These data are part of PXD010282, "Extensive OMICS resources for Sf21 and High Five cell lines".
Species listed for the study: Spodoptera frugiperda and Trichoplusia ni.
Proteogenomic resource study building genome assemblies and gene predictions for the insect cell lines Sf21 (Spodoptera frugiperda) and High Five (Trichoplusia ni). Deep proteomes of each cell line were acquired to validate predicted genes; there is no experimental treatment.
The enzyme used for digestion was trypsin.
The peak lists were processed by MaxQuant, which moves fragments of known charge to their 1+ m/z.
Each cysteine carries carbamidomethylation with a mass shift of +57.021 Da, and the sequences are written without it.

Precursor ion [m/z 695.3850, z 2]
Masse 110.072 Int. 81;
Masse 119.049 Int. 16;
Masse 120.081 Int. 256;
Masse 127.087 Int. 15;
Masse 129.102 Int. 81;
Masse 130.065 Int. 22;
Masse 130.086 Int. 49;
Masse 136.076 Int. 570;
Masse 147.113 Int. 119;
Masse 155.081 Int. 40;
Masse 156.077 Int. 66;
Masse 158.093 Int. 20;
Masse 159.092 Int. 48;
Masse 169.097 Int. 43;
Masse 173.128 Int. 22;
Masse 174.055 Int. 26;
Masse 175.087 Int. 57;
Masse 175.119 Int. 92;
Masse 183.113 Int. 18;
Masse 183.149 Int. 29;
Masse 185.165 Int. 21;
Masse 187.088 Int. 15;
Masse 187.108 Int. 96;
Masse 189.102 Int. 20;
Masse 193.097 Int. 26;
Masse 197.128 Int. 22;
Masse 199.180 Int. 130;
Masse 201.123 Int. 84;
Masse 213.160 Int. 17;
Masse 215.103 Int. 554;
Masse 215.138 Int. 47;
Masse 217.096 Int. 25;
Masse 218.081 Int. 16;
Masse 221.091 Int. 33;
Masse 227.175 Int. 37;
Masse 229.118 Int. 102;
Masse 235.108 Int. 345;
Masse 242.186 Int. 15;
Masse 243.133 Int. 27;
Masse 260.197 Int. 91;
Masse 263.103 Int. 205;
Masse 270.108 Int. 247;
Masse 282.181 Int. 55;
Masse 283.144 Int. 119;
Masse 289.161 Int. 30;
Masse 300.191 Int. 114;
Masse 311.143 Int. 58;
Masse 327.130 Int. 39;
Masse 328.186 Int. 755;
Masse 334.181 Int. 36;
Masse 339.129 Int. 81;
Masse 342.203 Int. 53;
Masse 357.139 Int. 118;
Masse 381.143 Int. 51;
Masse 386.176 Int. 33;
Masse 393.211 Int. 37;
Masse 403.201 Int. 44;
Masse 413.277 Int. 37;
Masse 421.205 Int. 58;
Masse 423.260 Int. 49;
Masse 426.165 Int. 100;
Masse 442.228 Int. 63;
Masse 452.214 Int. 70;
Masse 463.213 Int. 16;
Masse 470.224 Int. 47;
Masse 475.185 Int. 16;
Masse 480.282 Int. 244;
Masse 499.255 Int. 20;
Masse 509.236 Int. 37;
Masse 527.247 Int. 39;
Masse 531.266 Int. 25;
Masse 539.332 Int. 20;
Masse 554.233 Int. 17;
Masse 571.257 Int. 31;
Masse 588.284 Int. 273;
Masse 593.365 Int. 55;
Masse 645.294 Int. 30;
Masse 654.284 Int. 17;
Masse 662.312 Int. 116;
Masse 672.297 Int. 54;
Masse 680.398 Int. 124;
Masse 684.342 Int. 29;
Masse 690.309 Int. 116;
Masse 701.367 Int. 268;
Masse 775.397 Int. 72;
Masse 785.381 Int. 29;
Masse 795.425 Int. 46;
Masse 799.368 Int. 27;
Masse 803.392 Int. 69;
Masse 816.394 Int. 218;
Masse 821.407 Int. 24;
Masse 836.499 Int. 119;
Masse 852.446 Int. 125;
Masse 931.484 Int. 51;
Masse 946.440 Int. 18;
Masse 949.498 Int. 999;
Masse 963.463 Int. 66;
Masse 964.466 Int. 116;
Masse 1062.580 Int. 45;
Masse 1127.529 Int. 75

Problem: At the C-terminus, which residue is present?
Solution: Residue: lysine (K).

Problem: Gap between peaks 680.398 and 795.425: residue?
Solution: That is a gap of 115.027, so it matches aspartate (D) (residue mass 115.027).

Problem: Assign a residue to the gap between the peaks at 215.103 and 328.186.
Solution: The two peaks differ by 113.083; this matches leucine or isoleucine (L/I), residue mass 113.084.

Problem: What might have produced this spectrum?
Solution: VDLLPGDSIGYLK, 0.99

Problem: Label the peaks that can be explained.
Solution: internal PG-28 (127.087), y1-18 (129.102), y1-17 (130.086), immonium Y (136.076), y1 (147.113), internal PG (155.081), internal SI-28 (173.128), internal SI-18 (183.113), a2 (187.108), internal GY-28 (193.097), internal LL-28 (199.180), internal SI (201.123), b2 (215.103), internal GY (221.091), internal LL (227.175), internal DL (229.118), y2-18 (242.186), y2 (260.197), internal PGD (270.108), a3 (300.191), b3 (328.186), internal DLL (342.203), internal PGDS (357.139), internal SIGY (421.205), y3 (423.260), internal PGDSI (470.224), y4 (480.282), internal PGDSIG (527.247), y5 (593.365), y6 (680.398), y7 (795.425), y8 (852.446), y9-18 (931.484), y9 (949.498), y10 (1062.580)

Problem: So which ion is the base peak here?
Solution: What appears at m/z 949.498 is y9, namely the last 9 residues (PGDSIGYLK), charge 1+.

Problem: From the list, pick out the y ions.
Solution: y1, y2, y3, y4, y5, y6, y7, y8, y9 and y10.

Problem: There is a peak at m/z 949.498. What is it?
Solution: The peak at m/z 949.498 is y9: the last 9 residues (PGDSIGYLK), charge 1+.

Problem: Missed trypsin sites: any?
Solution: No, none.